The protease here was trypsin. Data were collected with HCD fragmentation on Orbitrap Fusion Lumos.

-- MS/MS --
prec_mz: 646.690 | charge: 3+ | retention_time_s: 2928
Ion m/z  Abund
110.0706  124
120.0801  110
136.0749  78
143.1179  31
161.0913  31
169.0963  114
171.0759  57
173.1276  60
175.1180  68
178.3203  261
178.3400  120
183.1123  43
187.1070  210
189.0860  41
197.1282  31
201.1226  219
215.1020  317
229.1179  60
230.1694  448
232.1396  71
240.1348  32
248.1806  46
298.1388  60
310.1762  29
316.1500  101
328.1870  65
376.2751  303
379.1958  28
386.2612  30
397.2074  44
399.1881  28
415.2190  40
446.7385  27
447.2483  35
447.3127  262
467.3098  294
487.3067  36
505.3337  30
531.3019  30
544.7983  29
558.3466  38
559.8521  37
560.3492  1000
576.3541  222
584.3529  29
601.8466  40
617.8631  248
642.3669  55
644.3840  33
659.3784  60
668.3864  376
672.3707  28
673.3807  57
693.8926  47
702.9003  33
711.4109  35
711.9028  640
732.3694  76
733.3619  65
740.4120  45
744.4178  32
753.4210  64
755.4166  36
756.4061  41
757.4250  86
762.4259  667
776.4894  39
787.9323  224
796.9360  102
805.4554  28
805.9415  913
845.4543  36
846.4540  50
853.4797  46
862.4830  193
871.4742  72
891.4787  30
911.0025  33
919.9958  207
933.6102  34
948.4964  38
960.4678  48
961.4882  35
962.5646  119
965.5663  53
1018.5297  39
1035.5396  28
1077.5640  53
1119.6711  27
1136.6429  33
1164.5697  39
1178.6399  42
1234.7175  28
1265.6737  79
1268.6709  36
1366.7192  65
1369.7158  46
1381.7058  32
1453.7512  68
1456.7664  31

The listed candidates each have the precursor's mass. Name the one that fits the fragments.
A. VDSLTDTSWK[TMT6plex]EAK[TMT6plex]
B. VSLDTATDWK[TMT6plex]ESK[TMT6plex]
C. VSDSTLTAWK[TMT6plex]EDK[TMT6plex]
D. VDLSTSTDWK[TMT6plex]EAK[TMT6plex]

Candidate D. b and y ions matched in the spectrum: 13 for A, 6 for B, 6 for C and 17 for D.

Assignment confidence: 0.99
Annotation: 161.0913 -> int. ST-CO, 171.0759 -> int. ST-H2O, 173.1276 -> int. LS-CO, 183.1123 -> int. LS-H2O, 187.1070 -> a2, 189.0860 -> int. ST, 201.1226 -> int. LS, 215.1020 -> b2, 229.1179 -> int. DL, 230.1694 -> tag ion, 298.1388 -> int. DLS-H2O, 310.1762 -> b3-H2O, 316.1500 -> int. DLS, 328.1870 -> b3, 376.2751 -> y1, 397.2074 -> b4-H2O, 415.2190 -> b4, 447.3127 -> y2, 467.3098 -> y4^2, 487.3067 -> int. K[TMT6plex]E, 558.3466 -> y3-H2O, 560.3492 -> y5^2, 576.3541 -> y3, 617.8631 -> y6^2, 659.3784 -> y7-H2O^2, 668.3864 -> y7^2, 702.9003 -> y8-H2O^2, 711.9028 -> y8^2, 744.4178 -> int. WK[TMT6plex]EA, 753.4210 -> y9-H2O^2, 762.4259 -> y9^2, 796.9360 -> y10-H2O^2, 805.9415 -> y10^2, 853.4797 -> y11-H2O^2, 862.4830 -> y11^2, 919.9958 -> y12^2, 933.6102 -> y4, 1234.7175 -> y6